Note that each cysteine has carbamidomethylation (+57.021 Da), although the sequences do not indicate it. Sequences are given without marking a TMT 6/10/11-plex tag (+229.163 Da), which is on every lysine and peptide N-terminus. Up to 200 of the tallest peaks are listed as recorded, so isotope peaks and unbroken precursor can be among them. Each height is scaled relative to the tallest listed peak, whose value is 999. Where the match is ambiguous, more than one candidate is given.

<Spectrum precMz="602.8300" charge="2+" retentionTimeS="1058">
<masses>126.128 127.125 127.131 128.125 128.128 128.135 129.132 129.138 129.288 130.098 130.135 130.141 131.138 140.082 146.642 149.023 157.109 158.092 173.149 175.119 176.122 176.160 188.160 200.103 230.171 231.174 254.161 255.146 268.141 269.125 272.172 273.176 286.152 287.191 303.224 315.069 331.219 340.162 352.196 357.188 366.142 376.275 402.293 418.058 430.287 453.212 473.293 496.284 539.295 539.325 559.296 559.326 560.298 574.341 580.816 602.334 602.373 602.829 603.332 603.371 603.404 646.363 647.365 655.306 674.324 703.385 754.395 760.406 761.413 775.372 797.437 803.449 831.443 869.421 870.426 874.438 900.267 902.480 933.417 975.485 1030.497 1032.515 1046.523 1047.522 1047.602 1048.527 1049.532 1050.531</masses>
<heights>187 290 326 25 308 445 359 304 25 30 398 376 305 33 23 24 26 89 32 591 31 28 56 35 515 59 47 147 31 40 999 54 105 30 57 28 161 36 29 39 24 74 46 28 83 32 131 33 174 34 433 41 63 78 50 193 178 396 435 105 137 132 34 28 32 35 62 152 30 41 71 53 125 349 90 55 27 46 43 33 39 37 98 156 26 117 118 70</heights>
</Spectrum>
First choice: TVTDGGAAQR (0.99)
Modifications: only the fixed ones; Theoretical neutral mass: 1203.6411 Da; Mass error: +3.6 ppm; Share of listed intensity explained: 62%; Bonds covered: 9 of 9; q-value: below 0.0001; Protein match: Neurabin-1 (Ppp1r9a, H3BJD6); Protein positions: 539-548; Species: Mus musculus
Interpreted peaks:
| m/z | ion |
|---|---|
| 175.12 | y1 |
| 230.17 | tag ion |
| 128.14 | reporter |
| 603.33 | prec²⁺ iso1 |
| 559.30 | y6 |
| 130.14 | reporter |
| 602.83 | prec²⁺ |
| 130.14 | reporter |
| 129.13 | reporter |
| 127.13 | reporter |
| 128.13 | reporter |
| 131.14 | reporter |
| 129.14 | reporter |
| 127.13 | reporter |
| 126.13 | reporter |
| 331.22 | b1 |
| 760.41 | b6 |
| 646.36 | b4 |
| 831.44 | b7 |
| 286.15 | y2-NH3 |
| 158.09 | y1-NH3 |
| 430.29 | b2 |
| 560.30 | y6 iso1 |
| 231.17 | tag ion iso1 |
| 303.22 | a1 |
| 874.44 | y9 |
| 803.45 | a7 |
| 902.48 | b8 |
| 402.29 | a2 |
| 775.37 | y8 |
| 357.19 | y3-NH3 |
| 703.39 | b5 |
| 200.10 | int(GAA) |
| 647.37 | b4 iso1 |
| 674.32 | y7 |
| 176.12 | y1 iso1 |
| 761.41 | b6 iso1 |
| 157.11 | y1-H2O |
| 128.13 | reporter |

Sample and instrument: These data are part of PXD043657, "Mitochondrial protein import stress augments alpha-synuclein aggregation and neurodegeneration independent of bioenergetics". Species of origin: Mus musculus. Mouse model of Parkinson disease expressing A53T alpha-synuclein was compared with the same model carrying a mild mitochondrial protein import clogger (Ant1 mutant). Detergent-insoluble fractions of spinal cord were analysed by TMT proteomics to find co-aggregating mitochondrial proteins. Sample conditions: material: spinal cord, Triton X-100 insoluble fraction; extract: 0.5% Triton X-100 insoluble fraction. Cleaved with trypsin. Spectra were acquired on Orbitrap Fusion Lumos.